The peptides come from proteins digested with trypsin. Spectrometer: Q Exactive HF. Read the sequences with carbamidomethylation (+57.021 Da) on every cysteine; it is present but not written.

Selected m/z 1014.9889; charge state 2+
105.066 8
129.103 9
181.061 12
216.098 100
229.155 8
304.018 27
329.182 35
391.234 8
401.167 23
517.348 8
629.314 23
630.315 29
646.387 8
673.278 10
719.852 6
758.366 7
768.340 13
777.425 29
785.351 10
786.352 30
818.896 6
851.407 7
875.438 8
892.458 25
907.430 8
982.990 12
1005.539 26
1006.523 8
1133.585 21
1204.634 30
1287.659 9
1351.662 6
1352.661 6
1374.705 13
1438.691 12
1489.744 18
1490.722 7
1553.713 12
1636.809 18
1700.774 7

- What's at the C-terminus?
  K (lysine).

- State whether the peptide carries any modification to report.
  Yes. The peptide carries the following: oxidation on M7.

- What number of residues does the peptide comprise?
  The peptide is 17 residues long.

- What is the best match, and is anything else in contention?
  {"SQIFDSM(ox)AQIDMETLRK": 0.99}

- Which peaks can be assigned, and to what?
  {"y1-H2O": 129.103, "b2": 216.098, "b3": 329.182, "y4": 517.348, "y5": 646.387, "y12^2": 719.852, "y6": 777.425, "y7-NH3": 875.438, "y7": 892.458, "y15^2": 907.430, "precursor-CH4SO^2": 982.990, "y8": 1005.539, "y9": 1133.585, "y10": 1204.634, "y11-CH4SO": 1287.659, "y11": 1351.662, "y11 isotope": 1352.661, "y12-CH4SO": 1374.705, "y12": 1438.691, "y13": 1553.713, "y14": 1700.774}

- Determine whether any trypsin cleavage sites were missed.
  After R16; 1 in total.

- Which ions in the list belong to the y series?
  y4, y5, y6, y7, y8, y9, y10, y11, y12, y13, y14 and y15.

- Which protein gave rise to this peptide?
  Large ribosomal subunit protein uL15 (rplO, A0AAI8MLQ6), residues 80 to 96.